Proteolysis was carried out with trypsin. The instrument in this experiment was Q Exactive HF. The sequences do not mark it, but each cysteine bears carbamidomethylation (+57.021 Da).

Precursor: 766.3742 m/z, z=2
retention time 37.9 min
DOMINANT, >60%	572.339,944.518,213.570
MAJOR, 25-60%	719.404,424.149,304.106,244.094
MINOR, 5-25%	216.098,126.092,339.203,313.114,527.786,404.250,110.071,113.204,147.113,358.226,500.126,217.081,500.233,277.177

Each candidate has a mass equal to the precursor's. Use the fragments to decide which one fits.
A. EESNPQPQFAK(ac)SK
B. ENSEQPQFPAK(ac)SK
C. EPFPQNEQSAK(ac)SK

Candidate B: ENSEQPQFPAK(ac)SK.

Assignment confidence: 95%
Interpreted peaks: y1+ +K at 147.113, y3+ +K(ac)S at 404.250, y5+ +PA at 572.339, y6+ +F at 719.404, y8+ +PQ at 944.518, b2+ +EN at 244.094, y9-H2O++ at 527.786, b3-H2O+ at 313.114, a2+ at 216.098, SE internal at 217.081, PAK(ac) internal at 339.203, imm K(ac)-NH3 at 126.092